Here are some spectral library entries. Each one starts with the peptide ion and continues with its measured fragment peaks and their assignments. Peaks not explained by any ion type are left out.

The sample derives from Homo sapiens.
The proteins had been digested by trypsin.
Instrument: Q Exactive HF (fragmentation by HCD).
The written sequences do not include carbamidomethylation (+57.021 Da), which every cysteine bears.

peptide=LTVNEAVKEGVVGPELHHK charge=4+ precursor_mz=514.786
    [147.11]=18 y1
    [173.13]=100 internal-TV-CO
    [183.11]=15 internal-TV-H2O
    [187.14]=51 a2
    [197.13]=18 b2-H2O
    [201.12]=30 internal-TV
    [215.14]=32 b2
    [244.09]=19 internal-NE
    [266.16]=13 y2-H2O
    [275.13]=13 internal-HH
    [284.17]=28 y2
    [315.13]=24 internal-NEA
    [380.71]=28 y6++
    [409.22]=36 y7++
    [421.23]=17 y3
    [458.75]=14 y8++
    [601.32]=13 y11++
    [614.30]=13 internal-PELHH
    [750.42]=13 y14++
    [760.41]=33 y6
    [799.42]=15 y7-H2O
    [817.43]=78 y7
    [871.96]=29 y16++
    [872.47]=35 y16++ isotope
    [916.50]=30 y8
    [1072.60]=15 y10
    [1201.63]=13 y11
Certainty: secure

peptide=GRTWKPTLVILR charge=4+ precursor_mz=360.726
    [158.09]=10 b3++
    [159.09]=14 imm(W)
    [171.11]=30 internal-PT-CO
    [175.12]=90 y1
    [181.10]=19 internal-PT-H2O
    [199.11]=14 internal-PT
    [201.15]=8 y3++
    [271.18]=15 y2-NH3
    [288.20]=69 y2
    [401.29]=100 y3
    [405.22]=14 b7-H2O++
    [414.23]=13 b7++
    [461.77]=12 b8-H2O++
    [470.77]=16 b8++
    [500.36]=20 y4
    [501.26]=12 b4
    [629.35]=29 b5
Certainty: secure

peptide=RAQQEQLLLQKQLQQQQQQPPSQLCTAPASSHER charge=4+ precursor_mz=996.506
    [370.21]=8 internal-QLQ
    [371.18]=7 b6++
    [385.18]=12 internal-QQQ
    [392.19]=24 y7++
    [427.72]=15 b7++
    [484.27]=15 b4
    [613.30]=7 b5
    [615.28]=10 y5
    [741.36]=23 b6
    [783.37]=49 y7
    [819.39]=100 y15++
    [826.45]=7 a7
    [854.44]=44 b7
    [874.41]=6 y16-H2O++
    [874.91]=10 y16-NH3++
    [955.46]=12 y9
    [967.53]=59 b8
    [1080.61]=46 b9
    [1115.49]=17 y10
    [1195.06]=9 y21-NH3++
    [1203.57]=7 y21++
    [1208.67]=27 b10
    [1228.57]=9 y11
    [1260.11]=8 y22++
    [1379.66]=7 y24-NH3++
    [1443.67]=8 y13
    [1540.71]=9 y14
    [1637.77]=48 y15
Certainty: probable